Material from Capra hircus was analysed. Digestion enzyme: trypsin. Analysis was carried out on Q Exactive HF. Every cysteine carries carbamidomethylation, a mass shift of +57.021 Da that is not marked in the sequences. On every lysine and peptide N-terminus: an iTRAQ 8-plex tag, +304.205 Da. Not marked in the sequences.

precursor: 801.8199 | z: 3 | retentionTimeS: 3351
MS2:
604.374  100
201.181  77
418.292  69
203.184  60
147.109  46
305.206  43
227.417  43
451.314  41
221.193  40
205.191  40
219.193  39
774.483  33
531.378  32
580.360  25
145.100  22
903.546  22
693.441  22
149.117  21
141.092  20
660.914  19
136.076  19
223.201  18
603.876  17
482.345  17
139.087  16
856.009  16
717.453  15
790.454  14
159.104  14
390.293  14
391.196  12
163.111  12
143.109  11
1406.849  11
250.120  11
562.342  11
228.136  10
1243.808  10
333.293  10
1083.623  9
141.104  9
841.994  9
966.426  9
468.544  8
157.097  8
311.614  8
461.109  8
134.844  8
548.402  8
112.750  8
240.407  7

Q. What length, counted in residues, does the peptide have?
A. Residue count: 12.

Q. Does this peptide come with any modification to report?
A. Nope.

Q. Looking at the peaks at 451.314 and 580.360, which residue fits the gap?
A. The observed gap, 129.046, agrees with the residue mass of glutamate (E), 129.043.

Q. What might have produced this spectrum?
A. ILKEDILNYLEK 99%

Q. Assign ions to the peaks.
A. 136.08 [imm. Y], 390.29 [a1], 391.20 [internal LNY], 418.29 [b1], 451.31 [y1], 482.35 [b3(2+)], 531.38 [b2], 562.34 [y2-H2O], 580.36 [y2], 604.37 [b5(2+)], 660.91 [b6(2+)], 693.44 [y3], 717.45 [b7(2+)], 774.48 [b8(2+)], 790.45 [internal LKED], 856.01 [b9(2+)], 903.55 [b10-H2O(2+)], 1083.62 [y6]

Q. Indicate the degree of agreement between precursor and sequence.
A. The mass error is -7.2 ppm, as the calculated m/z is 801.8257.